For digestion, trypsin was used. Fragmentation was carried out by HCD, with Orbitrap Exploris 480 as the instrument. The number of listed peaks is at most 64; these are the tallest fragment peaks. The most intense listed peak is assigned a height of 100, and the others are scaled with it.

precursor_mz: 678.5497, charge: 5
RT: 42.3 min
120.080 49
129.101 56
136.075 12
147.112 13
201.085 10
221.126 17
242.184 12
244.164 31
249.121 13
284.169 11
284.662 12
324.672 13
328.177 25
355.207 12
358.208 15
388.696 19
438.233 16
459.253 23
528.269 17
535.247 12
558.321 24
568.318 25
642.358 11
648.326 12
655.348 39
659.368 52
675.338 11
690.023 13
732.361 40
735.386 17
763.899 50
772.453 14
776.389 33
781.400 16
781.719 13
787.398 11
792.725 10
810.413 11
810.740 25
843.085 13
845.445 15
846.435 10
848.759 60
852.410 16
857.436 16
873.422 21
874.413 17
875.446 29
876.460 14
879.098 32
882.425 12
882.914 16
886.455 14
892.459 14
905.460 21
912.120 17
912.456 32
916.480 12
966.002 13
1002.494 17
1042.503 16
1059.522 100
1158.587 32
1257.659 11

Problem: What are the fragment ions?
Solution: 120.080 [imm. F] | 129.101 [y1-H2O+] | 136.075 [imm. Y] | 147.112 [y1+] | 242.184 [b2+] | 284.169 [y2+] | 284.662 [y6++] | 328.177 [y7++] | 355.207 [y3+] | 528.269 [b5+] | 568.318 [y6+] | 642.358 [y12++] | 655.348 [y7+] | 675.338 [b6+] | 690.023 [y20+++] | 732.361 [b7+] | 735.386 [y14++] | 763.899 [y15++] | 810.740 [y23+++] | 845.445 [b8+] | 848.759 [y24+++] | 873.422 [b16-H2O++] | 879.098 [b24+++] | 882.425 [b16++] | 886.455 [y25+++] | 892.459 [y18++] | 905.460 [y26+++] | 912.120 [b25+++] | 912.456 [b25+++ M+1] | 966.002 [y19++] | 1158.587 [b11+]

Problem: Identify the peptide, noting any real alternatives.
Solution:
- IKGDNFGLNAQYHFGTVGDALRPYVSGGVAHK, 0.99

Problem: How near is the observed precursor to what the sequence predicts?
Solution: The error is +0.3 ppm, given a calculated m/z of 678.5495.